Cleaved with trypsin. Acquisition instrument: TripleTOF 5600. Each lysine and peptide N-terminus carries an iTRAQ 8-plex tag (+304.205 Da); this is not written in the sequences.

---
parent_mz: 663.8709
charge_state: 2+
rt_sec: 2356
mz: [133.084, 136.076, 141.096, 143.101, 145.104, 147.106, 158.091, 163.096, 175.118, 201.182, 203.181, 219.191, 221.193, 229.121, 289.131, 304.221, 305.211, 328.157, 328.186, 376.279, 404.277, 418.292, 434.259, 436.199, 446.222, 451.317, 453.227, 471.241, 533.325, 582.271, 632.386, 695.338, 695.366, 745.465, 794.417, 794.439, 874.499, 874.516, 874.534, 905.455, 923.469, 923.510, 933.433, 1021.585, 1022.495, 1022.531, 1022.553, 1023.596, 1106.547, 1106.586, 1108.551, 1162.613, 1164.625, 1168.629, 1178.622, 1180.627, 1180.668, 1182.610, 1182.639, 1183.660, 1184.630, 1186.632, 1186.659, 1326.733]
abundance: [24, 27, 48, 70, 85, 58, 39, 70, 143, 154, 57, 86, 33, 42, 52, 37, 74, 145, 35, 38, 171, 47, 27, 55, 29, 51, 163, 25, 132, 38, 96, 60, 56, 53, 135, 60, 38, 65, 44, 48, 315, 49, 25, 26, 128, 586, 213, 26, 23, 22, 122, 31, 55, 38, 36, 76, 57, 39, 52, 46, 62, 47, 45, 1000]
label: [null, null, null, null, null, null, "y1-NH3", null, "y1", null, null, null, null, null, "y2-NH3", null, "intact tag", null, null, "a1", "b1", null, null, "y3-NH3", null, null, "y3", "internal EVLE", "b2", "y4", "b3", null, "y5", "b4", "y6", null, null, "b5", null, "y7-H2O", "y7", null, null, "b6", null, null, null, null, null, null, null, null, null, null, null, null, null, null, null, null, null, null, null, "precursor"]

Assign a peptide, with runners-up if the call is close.
- VEVLEFMR 0.99

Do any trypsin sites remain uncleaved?
Missed sites: 0.

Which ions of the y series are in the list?
y1, y3, y4, y5, y6 and y7.